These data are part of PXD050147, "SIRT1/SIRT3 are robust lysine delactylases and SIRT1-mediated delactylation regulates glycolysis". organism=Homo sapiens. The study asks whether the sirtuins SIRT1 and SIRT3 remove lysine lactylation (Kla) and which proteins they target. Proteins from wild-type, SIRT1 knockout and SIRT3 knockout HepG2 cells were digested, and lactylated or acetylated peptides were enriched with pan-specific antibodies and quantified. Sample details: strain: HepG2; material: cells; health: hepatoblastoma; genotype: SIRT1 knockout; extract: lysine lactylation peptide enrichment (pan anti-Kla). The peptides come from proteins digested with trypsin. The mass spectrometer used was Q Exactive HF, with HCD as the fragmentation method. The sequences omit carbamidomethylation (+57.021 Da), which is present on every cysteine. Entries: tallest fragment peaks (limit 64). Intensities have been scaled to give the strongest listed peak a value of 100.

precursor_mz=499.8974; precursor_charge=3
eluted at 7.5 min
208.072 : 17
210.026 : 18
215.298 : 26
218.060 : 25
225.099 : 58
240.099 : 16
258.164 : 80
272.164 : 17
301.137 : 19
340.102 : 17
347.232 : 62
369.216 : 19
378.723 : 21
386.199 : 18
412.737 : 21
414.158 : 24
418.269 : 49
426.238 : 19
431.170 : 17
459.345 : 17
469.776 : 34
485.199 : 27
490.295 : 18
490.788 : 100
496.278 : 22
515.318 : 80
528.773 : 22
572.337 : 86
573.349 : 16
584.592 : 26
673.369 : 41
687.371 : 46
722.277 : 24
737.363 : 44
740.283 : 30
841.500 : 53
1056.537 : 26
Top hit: GCSHPGGSADGPAK[Lactyl]K 85%
Mods: lactylation on K14; Elemental formula: C60H96N20O23S; Calculated monoisotopic mass: 1496.6678 Da; Mass error: +1.7 ppm; Share of listed intensity explained: 53%; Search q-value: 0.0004; Protein's organism: Homo sapiens; Precursor neutral mass: 1496.670 Da
Annotated peaks: 347.232 (y2), 418.269 (y3), 515.318 (y4), 258.164 (y4 2+), 572.337 (y5), 687.371 (y6), 1056.537 (y11), 528.773 (y11 2+), 218.060 (b2), 740.283 (b8), 722.277 (b8-H2O), 225.099 (internal SH), 272.164 (internal AK[Lactyl]), 369.216 (internal PAK[Lactyl]), 426.238 (internal GPAK[Lactyl]), 485.199 (internal PGGSAD)